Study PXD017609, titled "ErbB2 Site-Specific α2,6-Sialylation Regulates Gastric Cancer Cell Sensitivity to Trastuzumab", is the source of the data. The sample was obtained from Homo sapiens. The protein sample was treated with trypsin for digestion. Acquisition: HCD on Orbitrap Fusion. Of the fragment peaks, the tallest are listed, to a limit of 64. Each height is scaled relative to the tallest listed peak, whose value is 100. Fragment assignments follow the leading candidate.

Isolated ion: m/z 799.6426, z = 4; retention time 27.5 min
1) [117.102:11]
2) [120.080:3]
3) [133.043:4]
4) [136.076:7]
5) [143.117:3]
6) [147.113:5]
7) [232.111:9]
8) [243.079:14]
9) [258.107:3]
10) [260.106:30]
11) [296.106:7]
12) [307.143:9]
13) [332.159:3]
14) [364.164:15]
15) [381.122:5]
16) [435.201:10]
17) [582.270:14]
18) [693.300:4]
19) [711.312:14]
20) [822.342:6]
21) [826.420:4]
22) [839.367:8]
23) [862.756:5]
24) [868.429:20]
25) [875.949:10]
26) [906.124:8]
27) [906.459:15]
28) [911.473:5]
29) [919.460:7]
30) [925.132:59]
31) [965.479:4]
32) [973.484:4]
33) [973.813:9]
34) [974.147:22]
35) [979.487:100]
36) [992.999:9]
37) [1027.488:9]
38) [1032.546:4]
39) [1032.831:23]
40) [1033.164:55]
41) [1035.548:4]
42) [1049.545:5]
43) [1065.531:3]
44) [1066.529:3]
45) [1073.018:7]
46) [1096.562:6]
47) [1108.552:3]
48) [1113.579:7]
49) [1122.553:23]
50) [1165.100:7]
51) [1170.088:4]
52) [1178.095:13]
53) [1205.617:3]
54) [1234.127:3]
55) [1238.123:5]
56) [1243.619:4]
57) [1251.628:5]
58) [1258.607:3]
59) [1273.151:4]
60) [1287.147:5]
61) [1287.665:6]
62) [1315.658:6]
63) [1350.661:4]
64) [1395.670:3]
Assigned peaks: 979.487 -> y26+++ | 925.132 -> y25+++ | 1033.164 -> y27+++ iso1 | 260.106 -> b2+ | 1032.831 -> y27+++ | 1122.553 -> b20++ | 868.429 -> y23+++ | 364.164 -> y3+ | 906.459 -> y24+++ iso1 | 711.312 -> y6+ | 582.270 -> y5+ | 875.949 -> y16++ | 435.201 -> y4+ | 232.111 -> a2+ | 307.143 -> y2+ | 906.124 -> y24+++ | 839.367 -> y7+ | 136.076 -> immonium Y | 822.342 -> y7-NH3+ | 147.113 -> y1+ | 381.122 -> internal C[+57.0215]YG | 693.300 -> y6-H2O+ | 133.043 -> immonium C(cam) | 826.420 -> y15++ | 1170.088 -> b21-H2O++ | 258.107 -> internal QE | 1234.127 -> b22-H2O++ | 1065.531 -> b19++ | 120.080 -> immonium F
Candidate: VC[+57.0215]YGLGMEHLREVRAVTSANIQEFAGC[+57.0215]K
Confidence: high
Share of listed intensity explained: 68%
Bond coverage: 16 of 27
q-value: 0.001
Species: Homo sapiens
Order taken from the database: G6-E12, R14-A19